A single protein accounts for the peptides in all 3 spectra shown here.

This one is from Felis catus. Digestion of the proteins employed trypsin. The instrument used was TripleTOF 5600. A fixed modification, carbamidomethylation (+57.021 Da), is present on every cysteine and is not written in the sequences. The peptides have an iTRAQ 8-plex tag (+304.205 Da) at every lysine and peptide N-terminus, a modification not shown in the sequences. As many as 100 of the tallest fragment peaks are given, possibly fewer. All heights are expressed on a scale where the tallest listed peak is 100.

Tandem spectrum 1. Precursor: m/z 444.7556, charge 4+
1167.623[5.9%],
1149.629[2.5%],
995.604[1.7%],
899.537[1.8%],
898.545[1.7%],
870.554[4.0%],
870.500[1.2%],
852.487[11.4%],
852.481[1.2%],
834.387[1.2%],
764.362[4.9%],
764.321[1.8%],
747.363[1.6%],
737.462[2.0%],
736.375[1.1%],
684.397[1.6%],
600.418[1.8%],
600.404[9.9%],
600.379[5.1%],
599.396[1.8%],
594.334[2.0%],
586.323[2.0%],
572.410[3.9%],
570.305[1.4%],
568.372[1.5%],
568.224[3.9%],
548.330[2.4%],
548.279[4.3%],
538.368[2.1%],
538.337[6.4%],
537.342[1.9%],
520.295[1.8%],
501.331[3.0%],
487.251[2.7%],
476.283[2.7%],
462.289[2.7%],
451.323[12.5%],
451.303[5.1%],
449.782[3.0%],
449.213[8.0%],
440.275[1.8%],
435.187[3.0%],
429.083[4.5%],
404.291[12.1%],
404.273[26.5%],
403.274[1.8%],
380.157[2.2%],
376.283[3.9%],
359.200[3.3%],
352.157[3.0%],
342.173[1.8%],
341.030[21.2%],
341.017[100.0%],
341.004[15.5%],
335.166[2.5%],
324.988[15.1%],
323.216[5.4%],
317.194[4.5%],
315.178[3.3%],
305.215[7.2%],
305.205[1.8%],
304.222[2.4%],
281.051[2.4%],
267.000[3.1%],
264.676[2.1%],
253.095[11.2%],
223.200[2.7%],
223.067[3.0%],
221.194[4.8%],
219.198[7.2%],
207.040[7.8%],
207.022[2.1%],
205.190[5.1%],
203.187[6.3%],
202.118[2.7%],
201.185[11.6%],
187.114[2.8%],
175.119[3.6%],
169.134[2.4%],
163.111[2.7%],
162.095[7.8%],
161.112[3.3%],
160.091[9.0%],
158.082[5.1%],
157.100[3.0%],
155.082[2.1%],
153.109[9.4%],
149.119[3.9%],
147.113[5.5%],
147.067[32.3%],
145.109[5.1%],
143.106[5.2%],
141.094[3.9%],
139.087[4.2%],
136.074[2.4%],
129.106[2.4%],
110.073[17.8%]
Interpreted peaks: immonium H 110.073, tag ion 305.215, a1 376.283, b1 404.273, y1 451.323, b6(2+) 476.283, b2 501.331, a3 572.410, b3 600.404, b4 737.462, b5 852.487, b8-H2O 1149.629, b8 1167.623
Sequence: VPVHDVTDASK
Estimated probability: 0.99

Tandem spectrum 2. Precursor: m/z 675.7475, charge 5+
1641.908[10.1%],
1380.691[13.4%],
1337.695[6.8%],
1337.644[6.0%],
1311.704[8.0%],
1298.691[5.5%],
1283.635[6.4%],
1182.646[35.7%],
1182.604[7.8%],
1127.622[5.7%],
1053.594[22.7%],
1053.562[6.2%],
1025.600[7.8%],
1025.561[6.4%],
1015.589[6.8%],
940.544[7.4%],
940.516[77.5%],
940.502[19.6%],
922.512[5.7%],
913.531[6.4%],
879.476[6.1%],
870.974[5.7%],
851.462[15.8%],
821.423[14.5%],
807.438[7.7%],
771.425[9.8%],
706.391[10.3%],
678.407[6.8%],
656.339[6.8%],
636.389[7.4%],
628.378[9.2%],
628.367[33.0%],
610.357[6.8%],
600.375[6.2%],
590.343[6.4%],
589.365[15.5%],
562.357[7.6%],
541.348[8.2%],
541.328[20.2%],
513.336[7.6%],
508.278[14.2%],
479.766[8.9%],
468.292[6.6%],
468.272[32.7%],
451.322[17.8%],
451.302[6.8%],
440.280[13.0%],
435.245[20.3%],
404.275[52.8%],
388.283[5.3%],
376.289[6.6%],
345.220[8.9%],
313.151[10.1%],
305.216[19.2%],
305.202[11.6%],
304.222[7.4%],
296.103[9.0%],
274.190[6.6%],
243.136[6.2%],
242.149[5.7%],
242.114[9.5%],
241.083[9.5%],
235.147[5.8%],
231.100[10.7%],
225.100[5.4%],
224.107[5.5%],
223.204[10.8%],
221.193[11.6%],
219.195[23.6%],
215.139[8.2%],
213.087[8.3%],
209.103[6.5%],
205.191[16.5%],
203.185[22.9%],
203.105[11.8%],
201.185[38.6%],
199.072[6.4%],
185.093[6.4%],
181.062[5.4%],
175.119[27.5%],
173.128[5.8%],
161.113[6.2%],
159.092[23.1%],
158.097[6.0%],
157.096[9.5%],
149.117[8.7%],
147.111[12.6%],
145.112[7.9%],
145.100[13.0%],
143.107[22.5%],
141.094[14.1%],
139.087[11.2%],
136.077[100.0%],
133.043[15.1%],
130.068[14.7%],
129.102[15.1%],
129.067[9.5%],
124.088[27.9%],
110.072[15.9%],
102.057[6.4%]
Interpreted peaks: immonium H 110.072, immonium C(cam) 133.043, immonium Y 136.077, y1 175.119, internal-PSG 242.114, internal-GAL 242.149, y2 274.190, internal-PSGA 313.151, y3 345.220, a1 376.289, b1 404.275, b6(2+) 435.245, y4 508.278, a2 513.336, b2 541.348, a3 600.375, b3-H2O 610.357, b3 628.367, b10(2+) 656.339, y9(2+) 706.391, b6-H2O 851.462, y12(2+) 870.974, b7-H2O 922.512, b7 940.516, a8 1025.600, b8 1053.594, b9 1182.646, y8 1298.691, b10 1311.704
Sequence: VHSPSGALEECYVTEIDQDKYAVR
Estimated probability: 0.99

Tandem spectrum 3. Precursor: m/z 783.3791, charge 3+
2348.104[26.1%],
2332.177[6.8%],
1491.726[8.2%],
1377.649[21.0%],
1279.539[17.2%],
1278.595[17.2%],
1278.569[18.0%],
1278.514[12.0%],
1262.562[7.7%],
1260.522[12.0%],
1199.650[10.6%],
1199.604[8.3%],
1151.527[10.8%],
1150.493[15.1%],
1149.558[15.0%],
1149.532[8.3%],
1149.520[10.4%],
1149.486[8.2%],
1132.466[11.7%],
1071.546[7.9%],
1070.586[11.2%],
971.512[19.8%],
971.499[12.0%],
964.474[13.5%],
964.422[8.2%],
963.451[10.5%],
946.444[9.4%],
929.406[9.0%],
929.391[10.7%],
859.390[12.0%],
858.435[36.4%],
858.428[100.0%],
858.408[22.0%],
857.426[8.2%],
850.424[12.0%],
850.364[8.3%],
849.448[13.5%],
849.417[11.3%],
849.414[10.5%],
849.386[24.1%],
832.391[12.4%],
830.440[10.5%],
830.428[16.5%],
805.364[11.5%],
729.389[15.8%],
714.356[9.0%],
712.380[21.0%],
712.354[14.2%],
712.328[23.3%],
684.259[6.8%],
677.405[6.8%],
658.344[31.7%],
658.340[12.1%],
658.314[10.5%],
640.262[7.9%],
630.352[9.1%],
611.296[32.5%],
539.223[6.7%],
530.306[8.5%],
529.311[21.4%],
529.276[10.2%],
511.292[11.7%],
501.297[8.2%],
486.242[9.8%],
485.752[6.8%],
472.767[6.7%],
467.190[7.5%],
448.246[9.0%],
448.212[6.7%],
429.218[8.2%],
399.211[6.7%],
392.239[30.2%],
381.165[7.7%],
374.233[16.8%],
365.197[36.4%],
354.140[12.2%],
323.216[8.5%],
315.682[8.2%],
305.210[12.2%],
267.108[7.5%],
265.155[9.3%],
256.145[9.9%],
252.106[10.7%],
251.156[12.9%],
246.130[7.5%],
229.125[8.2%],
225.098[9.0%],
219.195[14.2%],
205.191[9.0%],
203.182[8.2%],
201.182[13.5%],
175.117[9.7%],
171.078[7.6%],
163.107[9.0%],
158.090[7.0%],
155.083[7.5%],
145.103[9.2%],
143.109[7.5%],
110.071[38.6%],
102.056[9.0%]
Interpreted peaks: immonium E 102.056, immonium H 110.071, y1-NH3 158.090, y1 175.117, b2-H2O(2+) 256.145, b2(2+) 265.155, b4(2+) 365.197, b1 392.239, internal-HEAE 467.190, b2-H2O 511.292, b2 529.311, y4 611.296, a3 630.352, b3 658.344, y5 712.354, b4 729.389, a5 830.440, y6-NH3 832.391, y6 849.414, b5 858.428, y7 963.451, b6 971.512, b7 1070.586, y9-NH3 1132.466, y9 1149.520, b8 1199.604, y10-H2O 1260.522, y10 1278.569, y11 1377.649
Sequence: SHEAEIVEGENHTYCIR
Estimated probability: 0.99

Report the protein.
Calponin-homology (CH) domain-containing protein (FLNA, A0ABI7VSR4).